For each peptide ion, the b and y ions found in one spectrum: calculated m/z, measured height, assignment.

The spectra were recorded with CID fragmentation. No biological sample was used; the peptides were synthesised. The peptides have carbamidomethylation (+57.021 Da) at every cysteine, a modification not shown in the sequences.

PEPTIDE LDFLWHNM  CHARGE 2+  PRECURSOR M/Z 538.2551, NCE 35
229.118 26 b2
264.101 4 y2
294.123 1 y4^2
350.665 1 y5^2
376.187 43 b3
401.160 34 y3
406.708 1 b6^2
424.200 18 y6^2
463.730 8 b7^2
481.713 3 y7^2
489.271 35 b4
587.240 100 y4
675.350 17 b5
700.324 36 y5
812.409 8 b6
847.392 75 y6
926.452 6 b7
962.419 6 y7

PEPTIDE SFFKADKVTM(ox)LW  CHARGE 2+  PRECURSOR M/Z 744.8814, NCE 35
235.108 11 b2
318.181 16 y2
382.176 13 b3
397.217 2 y6^2
462.253 4 b8^2
465.217 7 y3
490.250 2 y8^2
510.271 8 b4
554.297 33 y9^2
566.264 17 y4
581.308 23 b5
586.294 10 b10^2
627.831 50 y10^2
642.836 100 b11^2
665.333 8 y5
696.335 43 b6
701.365 9 y11^2
793.428 21 y6
824.430 17 b7
908.455 29 y7
923.499 42 b8
979.492 62 y8
1024.546 20 b9
1107.587 20 y9
1171.582 21 b10
1254.655 7 y10
1284.666 6 b11

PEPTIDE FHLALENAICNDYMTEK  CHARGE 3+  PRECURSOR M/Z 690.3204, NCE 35
235.132 2 b4^2
276.155 6 y2
285.135 4 b2
336.157 1 y5^2
356.195 4 b6^2
377.203 15 y3
393.671 2 y6^2
398.219 7 b3
413.216 9 b7^2
448.735 36 b8^2
450.692 6 y7^2
469.256 4 b4
505.277 43 b9^2
508.244 12 y4
530.707 58 y8^2
582.340 9 b5
585.292 25 b10^2
587.249 37 y9^2
622.768 10 y10^2
642.314 69 b11^2
671.307 16 y5
699.827 4 b12^2
711.382 7 b6
744.311 7 y12^2
781.359 13 b13^2
786.334 13 y6
800.853 10 y13^2
825.425 12 b7
836.371 7 y14^2
846.879 21 b14^2
892.913 4 y15^2
896.462 72 b8
897.403 51 b15^2
900.377 40 y7
961.924 15 b16^2
1009.547 28 b9
1060.407 100 y8
1169.577 5 b10
1173.491 13 y9
1244.529 1 y10

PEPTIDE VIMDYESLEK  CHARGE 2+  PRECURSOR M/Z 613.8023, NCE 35
213.160 16 b2
276.155 2 y2
303.161 1 y5^2
344.200 2 b3
389.239 1 y3
442.206 1 y7^2
459.227 5 b4
476.271 5 y4
507.726 11 y8^2
564.268 6 y9^2
605.314 15 y5
622.291 1 b5
751.333 4 b6
768.377 7 y6
838.365 2 b7
883.404 18 y7
951.449 3 b8
1014.445 100 y8
1080.492 3 b9
1127.529 2 y9

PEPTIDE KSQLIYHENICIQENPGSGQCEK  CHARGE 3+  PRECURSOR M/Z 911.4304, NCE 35
276.155 1 y2
282.626 1 y4^2
344.193 1 b3
367.216 1 b6^2
383.163 1 y7^2
431.690 6 y8^2
436.186 5 y3
457.277 2 b4
500.267 4 b8^2
553.233 4 y10^2
557.288 6 b9^2
564.245 2 y4
570.361 10 b5
613.830 15 b10^2
617.262 3 y11^2
621.266 11 y5
673.804 2 y12^2
693.845 21 b11^2
708.298 9 y6
733.424 9 b6
750.387 29 b12^2
753.819 3 y13^2
765.320 13 y7
810.361 3 y14^2
814.417 40 b13^2
862.372 100 y8
867.383 22 y15^2
870.483 20 b7
878.938 80 b14^2
935.959 79 b15^2
976.415 38 y9
984.486 7 b16^2
999.526 8 b8
1000.433 16 y17^2
1012.997 2 b17^2
1056.513 4 b18^2
1081.965 23 y18^2
1085.023 3 b19^2
1105.458 25 y10
1113.569 3 b9
1138.507 6 y19^2
1149.053 9 b20^2
1195.049 3 y20^2
1226.653 11 b10
1229.068 6 b21^2
1233.516 21 y11
1259.078 2 y21^2
1293.589 6 b22^2
1302.594 20 y22^2
1346.600 7 y12
1386.683 2 b11
1499.767 6 b12
1506.631 7 y13
1619.715 1 y14
1627.826 1 b13
1733.758 1 y15
1756.869 1 b14
1870.912 1 b15

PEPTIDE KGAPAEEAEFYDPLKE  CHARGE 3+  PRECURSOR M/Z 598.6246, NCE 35
186.124 1 b2
195.123 1 y3^2
213.129 1 b5^2
243.650 1 y4^2
257.161 1 b3
276.155 5 y2
301.163 1 y5^2
342.172 1 b7^2
354.214 1 b4
377.690 3 b8^2
382.695 2 y6^2
389.239 1 y3
425.251 1 b5
442.211 9 b9^2
456.229 7 y7^2
486.292 11 y4
515.746 10 b10^2
520.750 1 y8^2
554.293 2 b6
556.269 2 y9^2
601.319 1 y5
620.790 1 y10^2
654.791 12 b12^2
683.336 4 b7
685.312 1 y11^2
703.317 3 b13^2
720.830 1 y12^2
754.373 5 b8
759.859 31 b14^2
764.383 12 y6
769.357 1 y13^2
804.875 1 y14^2
823.907 100 b15^2
833.386 2 y15^2
883.416 7 b9
911.451 5 y7
1030.484 3 b10
1040.494 1 y8
1111.531 1 y9
1193.547 1 b11
1240.573 1 y10
1308.574 2 b12
1518.711 1 b14

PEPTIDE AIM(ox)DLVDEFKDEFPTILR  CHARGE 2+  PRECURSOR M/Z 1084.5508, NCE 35
332.164 2 b3
401.287 4 y3
447.191 8 b4
502.335 3 y4
560.275 16 b5
599.388 62 y5
633.348 1 y10^2
647.305 1 b11^2
659.343 14 b6
697.869 4 y11^2
711.826 3 b12^2
746.456 63 y6
755.383 4 y12^2
774.370 10 b7
785.361 2 b13^2
804.917 8 y13^2
833.887 3 b14^2
861.459 42 y14^2
875.499 68 y7
884.411 5 b15^2
903.413 19 b8
918.973 10 y15^2
940.953 7 b16^2
990.525 92 y8
992.490 25 y16^2
997.495 12 b17^2
1049.032 14 y17^2
1050.481 18 b9
1118.620 58 y9
1178.576 3 b10
1265.689 52 y10
1293.603 34 b11
1394.731 72 y11
1422.646 37 b12
1509.758 100 y12
1569.714 24 b13
1608.827 41 y13
1666.767 2 b14
1721.911 7 y14
1767.815 2 b15
1836.938 4 y15
1880.899 7 b16
1983.973 2 y16
1993.983 11 b17

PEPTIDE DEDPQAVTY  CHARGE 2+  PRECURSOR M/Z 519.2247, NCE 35
182.081 35 y1
245.077 3 b2
283.129 75 y2
360.104 5 b3
382.197 17 y3
453.234 20 y4
457.157 3 b4
581.293 1 y5
585.215 16 b5
656.252 23 b6
678.346 6 y6
755.321 100 b7
793.373 2 y7
856.368 50 b8

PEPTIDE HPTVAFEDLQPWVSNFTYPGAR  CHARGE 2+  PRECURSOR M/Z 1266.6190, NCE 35
400.230 10 y4
435.235 1 b4
506.272 1 b5
563.294 5 y5
653.341 1 b6
664.341 5 y6
711.346 1 b12^2
782.383 2 b7
804.396 1 b14^2
811.410 5 y7
861.418 1 b15^2
897.410 9 b8
925.453 5 y8
1010.494 10 b9
1012.485 23 y9
1049.505 1 y18^2
1111.553 6 y10
1115.534 1 b19^2
1138.553 48 b10
1144.045 1 b20^2
1149.563 1 y20^2
1198.089 11 y21^2
1235.605 19 b11
1297.632 3 y11
1394.685 100 y12
1421.685 3 b12
1520.753 13 b13
1522.744 14 y13
1607.785 3 b14
1635.828 36 y14
1721.828 1 b15
1750.855 9 y15
1868.897 3 b16
1879.897 5 y16
1969.944 2 b17

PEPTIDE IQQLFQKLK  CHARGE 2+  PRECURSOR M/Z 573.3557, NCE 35
242.150 35 b2
260.197 11 y2
370.208 24 b3
388.292 9 y3
452.784 15 y7^2
483.293 10 b4
500.303 7 b8^2
516.350 34 y4
516.814 34 y8^2
630.361 8 b5
663.419 40 y5
758.420 12 b6
776.503 41 y6
886.515 15 b7
904.561 100 y7
999.599 34 b8
1032.620 2 y8

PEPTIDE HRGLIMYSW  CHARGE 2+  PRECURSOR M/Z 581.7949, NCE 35
205.097 29 y1
289.182 1 b5^2
292.129 33 y2
294.167 9 b2
351.189 1 b3
354.702 8 b6^2
436.234 26 b7^2
455.193 16 y3
464.273 20 b4
479.750 100 b8^2
513.266 3 y8^2
577.357 5 b5
586.233 1 y4
699.317 6 y5
708.397 44 b6
812.401 3 y6
869.423 4 y7
871.461 64 b7
958.493 35 b8
1025.524 2 y8

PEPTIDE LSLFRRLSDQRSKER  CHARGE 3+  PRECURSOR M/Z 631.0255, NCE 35
175.119 1 y1
201.123 1 b2
304.162 4 y2
309.192 1 b5^2
314.207 1 b3
338.198 1 y5^2
387.243 3 b6^2
402.228 100 y6^2
432.257 3 y3
443.785 3 b7^2
459.741 2 y7^2
461.276 6 b4
487.301 2 b8^2
503.257 3 y8^2
519.289 8 y4
544.814 49 b9^2
559.799 5 y9^2
608.844 10 b10^2
617.377 25 b5
637.850 1 y10^2
675.390 1 y5
686.894 14 b11^2
730.410 4 b12^2
773.478 5 b6
789.435 4 y12^2
794.458 41 b13^2
803.448 14 y6
845.977 2 y13^2
858.979 80 b14^2
886.562 2 b7
889.493 26 y14^2
918.475 1 y7
973.594 1 b8
1005.507 1 y8
1088.621 34 b9
1216.680 1 b10